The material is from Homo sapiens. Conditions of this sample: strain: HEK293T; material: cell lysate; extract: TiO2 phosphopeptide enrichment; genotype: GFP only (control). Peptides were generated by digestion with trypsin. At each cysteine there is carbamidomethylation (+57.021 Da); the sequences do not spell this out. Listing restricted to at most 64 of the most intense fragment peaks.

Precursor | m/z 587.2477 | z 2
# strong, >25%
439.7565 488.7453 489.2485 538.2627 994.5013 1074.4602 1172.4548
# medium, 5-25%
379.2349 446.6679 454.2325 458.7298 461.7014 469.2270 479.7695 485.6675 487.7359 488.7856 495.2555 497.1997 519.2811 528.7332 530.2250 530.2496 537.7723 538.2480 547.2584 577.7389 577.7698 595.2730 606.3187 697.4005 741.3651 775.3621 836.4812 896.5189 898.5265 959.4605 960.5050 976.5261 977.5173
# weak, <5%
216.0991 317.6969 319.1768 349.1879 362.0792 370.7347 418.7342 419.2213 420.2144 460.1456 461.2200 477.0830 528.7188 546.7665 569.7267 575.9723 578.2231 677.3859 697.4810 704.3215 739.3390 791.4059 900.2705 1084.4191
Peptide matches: {"TNS(ph)NASTVSGR": "fairly confident"}
Modified residues: phosphorylation on S3 | Chemical formula: C41H73N16O22P | Monoisotopic mass: 1172.4823 Da | Precursor mass error: -1.2 ppm | Share of listed intensity explained: 12% | Backbone bonds with an ion: 5 of 10 | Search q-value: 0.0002 | Taxon: Homo sapiens | Neutral mass: 1172.481 Da | Order not shown by the fragments: T1-N2, N4-A5, T7-V8, S9-R11
Peak labels: 319.1768 -> y(3), 519.2811 -> y(5), 606.3187 -> y(6), 791.4059 -> y(8), 216.0991 -> b(2), 487.7359 -> y(10)-H3PO4++, 538.2627 -> precursor-H3PO4++